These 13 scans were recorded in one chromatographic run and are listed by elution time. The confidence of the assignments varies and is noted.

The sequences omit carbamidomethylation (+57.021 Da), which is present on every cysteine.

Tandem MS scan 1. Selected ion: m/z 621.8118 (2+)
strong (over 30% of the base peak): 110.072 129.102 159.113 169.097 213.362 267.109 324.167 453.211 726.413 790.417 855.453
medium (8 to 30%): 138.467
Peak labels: 790.417 [y7], 324.167 [b3 +SVH], 453.211 [b4 +E], 129.102 [y1-H2O], 726.413 [y7-CH4SO], 855.453 [y8-CH4SO], 169.097 [b2-H2O], 159.113 [a2], 267.109 [internal HE], 110.072 [Imm-H]
Assignment: SVHEPM(+15.99)QTGIK - low

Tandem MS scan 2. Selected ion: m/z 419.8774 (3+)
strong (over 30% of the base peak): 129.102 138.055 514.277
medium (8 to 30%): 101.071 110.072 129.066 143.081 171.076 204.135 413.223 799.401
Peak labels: 413.223 [y3 +HTR], 514.277 [y4 +T], 799.401 [y7 +GDI], 129.066 [b2 +GA], 101.071 [a2], 143.081 [internal AA], 110.072 [Imm-H]
Assignment: GATSAAGDITHTR - high
Cleavages seen: 4 of 12; Order not shown by the fragments: G1-A2, T3-A6, G7-I9, H11-R13

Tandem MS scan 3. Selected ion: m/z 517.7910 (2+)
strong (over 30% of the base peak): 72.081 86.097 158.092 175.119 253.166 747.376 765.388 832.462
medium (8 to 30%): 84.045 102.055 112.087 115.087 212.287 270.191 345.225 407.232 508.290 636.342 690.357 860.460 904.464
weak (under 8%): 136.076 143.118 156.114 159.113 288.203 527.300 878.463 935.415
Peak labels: 175.119 [y1 +R], 288.203 [y2 +I], 345.225 [y3 +G], 508.290 [y4 +Y], 636.342 [y5 +Q], 765.388 [y6 +E], 270.191 [b2 +LR], 527.300 [b4 +EQ], 690.357 [b5 +Y], 747.376 [b6 +G], 860.460 [b7 +I], 158.092 [y1-NH3], 904.464 [y7-NH3], 253.166 [b2-NH3], 832.462 [a7], 84.045 [Imm-E-H2O], 86.097 [Imm-L/I], 102.055 [Imm-E], 112.087 [Imm-R-NH3], 136.076 [Imm-Y]
Assignment: LREQYGIR - very high
Cleavages seen: 6 of 7; Order not shown by the fragments: L1-R2

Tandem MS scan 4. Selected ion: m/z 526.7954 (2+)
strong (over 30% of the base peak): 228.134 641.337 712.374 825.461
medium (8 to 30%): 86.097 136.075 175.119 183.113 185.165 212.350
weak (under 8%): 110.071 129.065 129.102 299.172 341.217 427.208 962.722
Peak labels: 175.119 [y1 +R], 427.208 [y3 +HD], 641.337 [y5 +IT], 712.374 [y6 +A], 825.461 [y7 +I], 129.065 [b2 +GA], 228.134 [b3 +V], 341.217 [b4 +I], 86.097 [Imm-L/I], 110.071 [Imm-H]
Assignment: GAVIAITHDR - very high
Cleavages seen: 6 of 9; Order not shown by the fragments: G1-A2, I6-T7, H8-D9

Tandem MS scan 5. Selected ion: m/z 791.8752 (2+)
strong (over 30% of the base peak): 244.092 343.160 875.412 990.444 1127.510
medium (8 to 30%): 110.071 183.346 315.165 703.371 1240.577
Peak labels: 703.371 [y6], 875.412 [y8 +GD], 990.444 [y9 +D], 1127.510 [y10 +H], 1240.577 [y11 +I], 244.092 [b3 +DGA], 343.160 [b4 +V], 315.165 [a4], 110.071 [Imm-H]
Assignment: DGAVIHDGDTNEAIR - high
Cleavages seen: 6 of 14; Order not shown by the fragments: D1-A3, G8-D9, T10-R15

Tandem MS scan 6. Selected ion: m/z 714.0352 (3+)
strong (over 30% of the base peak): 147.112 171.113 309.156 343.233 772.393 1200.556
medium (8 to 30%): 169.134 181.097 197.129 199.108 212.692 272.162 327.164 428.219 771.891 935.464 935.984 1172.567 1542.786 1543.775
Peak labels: 147.112 [y1 +K], 343.233 [y3 +PV], 1542.786 [y15], 771.891 [y15 2+], 171.113 [b2 +GL], 272.162 [b3 +T], 169.134 [internal PV-CO], 181.097 [internal TP-H2O], 197.129 [internal PV], 199.108 [internal TP], 309.156 [internal PTQ-H2O], 327.164 [internal PTQ], 772.393 [y15 2+ isotope]
Assignment: GLTPTQPSAAGDDRTESIPVK - high
Cleavages seen: 5 of 20; Order not shown by the fragments: G1-L2, P4-Q6, P7-I18, P19-V20

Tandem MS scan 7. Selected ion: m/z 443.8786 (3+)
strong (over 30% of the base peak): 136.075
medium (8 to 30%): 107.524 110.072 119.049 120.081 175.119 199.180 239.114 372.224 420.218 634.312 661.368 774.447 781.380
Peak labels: 175.119 [y1 +R], 420.218 [y4 +ASS], 634.312 [y6 +DV], 781.380 [y7 +F], 239.114 [internal TH], 110.072 [Imm-H], 120.081 [Imm-F], 136.075 [Imm-Y]
Assignment: YFTHFDVASSR - high
Cleavages seen: 4 of 10; Order not shown by the fragments: Y1-H4, D6-V7, A8-S10

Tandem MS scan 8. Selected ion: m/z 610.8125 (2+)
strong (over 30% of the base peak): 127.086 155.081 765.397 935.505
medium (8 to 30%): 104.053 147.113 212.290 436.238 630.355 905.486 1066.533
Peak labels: 147.113 [y1 +K], 436.238 [y4 +TST], 765.397 [y7 +SEL], 935.505 [y9 +GL], 1066.533 [y10 +M], 155.081 [b2 +GP], 127.086 [a2], 104.053 [Imm-M]
Assignment: GPMGLSELTSTK - high
Cleavages seen: 5 of 11; Order not shown by the fragments: G1-P2, G4-L5, S6-L8, T9-T11

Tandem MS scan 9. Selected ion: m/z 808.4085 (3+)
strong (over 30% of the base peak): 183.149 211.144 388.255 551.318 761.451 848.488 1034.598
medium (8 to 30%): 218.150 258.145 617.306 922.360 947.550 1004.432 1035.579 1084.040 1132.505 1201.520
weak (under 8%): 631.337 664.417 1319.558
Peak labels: 218.150 [y2 +AK], 388.255 [y4 +GL], 551.318 [y5 +Y], 761.451 [y7 +PI], 848.488 [y8 +S], 947.550 [y9 +V], 1034.598 [y10 +S], 258.145 [b3 +SGI], 183.149 [internal IP-CO], 211.144 [internal IP], 617.306 [internal PLGPDH]
Assignment: SGIPLGPDHEEEQSVSPIYGLAK - high
Cleavages seen: 8 of 22; Order not shown by the fragments: S1-I3, P4-Q13, P17-I18, G20-L21, A22-K23

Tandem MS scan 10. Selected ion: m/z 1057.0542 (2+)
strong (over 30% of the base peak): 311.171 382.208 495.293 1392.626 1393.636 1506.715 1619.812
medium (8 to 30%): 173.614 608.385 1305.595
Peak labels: 1305.595 [y13], 1392.626 [y14 +S], 311.171 [b3 +NPV], 382.208 [b4 +A], 495.293 [b5 +I], 608.385 [b6 +I], 1393.636 [y14 isotope]
Assignment: NPVAIILSGGPSSVYEEGAPR - high
Cleavages seen: 6 of 20; Order not shown by the fragments: N1-V3, G9-R21

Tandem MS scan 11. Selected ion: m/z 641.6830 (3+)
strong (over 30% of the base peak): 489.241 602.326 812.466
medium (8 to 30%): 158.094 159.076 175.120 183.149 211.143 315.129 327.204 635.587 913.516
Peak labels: 175.120 [y1 +R], 489.241 [y5], 602.326 [y6 +L], 812.466 [y8 +PL], 913.516 [y9 +T], 315.129 [b3 +DAQ], 158.094 [y1-NH3], 159.076 [a2], 183.149 [internal PL-CO], 211.143 [internal PL], 327.204 [internal LNV]
Assignment: DAQLNVLNAATPLLGEGAR - high
Cleavages seen: 6 of 18; Order not shown by the fragments: D1-Q3, L4-A10, P12-L13, G15-A18

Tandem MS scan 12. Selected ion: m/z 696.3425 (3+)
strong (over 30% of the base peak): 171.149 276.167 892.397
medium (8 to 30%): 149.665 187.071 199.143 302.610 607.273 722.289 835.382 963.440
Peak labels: 276.167 [y2 +TR], 607.273 [y5 +DTD], 722.289 [y6 +D], 835.382 [y7 +L], 892.397 [y8 +G], 963.440 [y9 +A], 187.071 [b2 +AD]
Assignment: ADAPEELLTALAGLDDTDTR - high
Cleavages seen: 7 of 19; Order not shown by the fragments: A1-D2, A3-L11, D16-D18, T19-R20

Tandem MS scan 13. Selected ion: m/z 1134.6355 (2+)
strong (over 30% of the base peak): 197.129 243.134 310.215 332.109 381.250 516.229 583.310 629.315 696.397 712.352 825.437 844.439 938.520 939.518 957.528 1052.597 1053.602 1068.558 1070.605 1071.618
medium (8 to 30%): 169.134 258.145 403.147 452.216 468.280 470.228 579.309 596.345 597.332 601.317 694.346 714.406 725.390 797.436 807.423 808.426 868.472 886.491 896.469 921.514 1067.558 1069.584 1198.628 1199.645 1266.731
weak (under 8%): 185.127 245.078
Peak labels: 258.145 [b3 +LSG], 601.317 [b6 +LET], 714.406 [b7 +I], 886.491 [b9 +TA], 957.528 [b10 +A], 1070.605 [b11 +I], 1266.731 [b13 +PV], 243.134 [y2-H2O], 583.310 [b6-H2O], 696.397 [b7-H2O], 797.436 [b8-H2O], 868.472 [b9-H2O], 939.518 [b10-H2O], 1052.597 [b11-H2O], 310.215 [internal IPV], 332.109 [internal SED], 381.250 [internal AIPV], 403.147 [internal ASED], 468.280 [internal PVIAS], 1053.602 [b11-H2O isotope]
Assignment: LSGLETITAAIPVIASEDLIEI - high
Cleavages seen: 7 of 21; Order not shown by the fragments: L1-G3, L4-T6, T8-A9, P12-V13, I14-I22

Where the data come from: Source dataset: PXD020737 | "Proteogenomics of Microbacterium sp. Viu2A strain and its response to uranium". Sample: Microbacterium sp. Sample details: strain: Viu2A. The digestion used trypsin. Instrument used: Q Exactive HF.